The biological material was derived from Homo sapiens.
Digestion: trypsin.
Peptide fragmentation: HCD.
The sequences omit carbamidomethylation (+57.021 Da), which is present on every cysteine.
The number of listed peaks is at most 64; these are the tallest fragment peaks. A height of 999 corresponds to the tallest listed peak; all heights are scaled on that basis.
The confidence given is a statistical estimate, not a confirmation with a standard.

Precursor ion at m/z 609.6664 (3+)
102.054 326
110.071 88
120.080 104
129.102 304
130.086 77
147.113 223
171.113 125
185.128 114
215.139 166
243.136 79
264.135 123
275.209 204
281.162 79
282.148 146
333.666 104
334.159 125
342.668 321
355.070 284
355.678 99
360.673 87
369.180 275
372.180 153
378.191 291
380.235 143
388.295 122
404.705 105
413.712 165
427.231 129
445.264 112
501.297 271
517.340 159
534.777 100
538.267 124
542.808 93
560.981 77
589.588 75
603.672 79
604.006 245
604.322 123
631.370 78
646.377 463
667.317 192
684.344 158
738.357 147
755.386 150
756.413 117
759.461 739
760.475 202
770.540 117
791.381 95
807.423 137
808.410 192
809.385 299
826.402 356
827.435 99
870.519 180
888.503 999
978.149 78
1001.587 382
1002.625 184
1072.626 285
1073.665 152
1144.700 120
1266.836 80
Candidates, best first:
1. (ac)-QKQQEAALELEELKK (high)
Elemental formula: C79H135N21O28 | Theoretical neutral mass: 1825.9785 Da | Mass error: -0.6 ppm | Matched intensity: 71% | Protein: Caldesmon (CALD1, Q05682)
Labelled peaks:
102.054 → Imm-E
129.102 → y1-H2O+
130.086 → y1-NH3+
147.113 → y1+
185.128 → int AL
215.139 → int LE-CO
243.136 → int LE
275.209 → y2+
281.162 → b2-H2O+
282.148 → b2-NH3+
333.666 → b5-H2O++
334.159 → b5-NH3++
342.668 → b5++
369.180 → b6-H2O++
372.180 → int ELE
378.191 → b6++
380.235 → y6++
388.295 → y3+
404.705 → b7-H2O++
413.712 → b7++
427.231 → b3+
501.297 → y8++
517.340 → y4+
534.777 → b9++
538.267 → b4-NH3+
603.672 → precursor-H2O+++
646.377 → y5+
667.317 → b5-NH3+
684.344 → b5+
756.413 → y13-NH3++
759.461 → y6+
808.410 → b7-H2O+
809.385 → b7-NH3+
826.402 → b7+
888.503 → y7+
1001.587 → y8+
1072.626 → y9+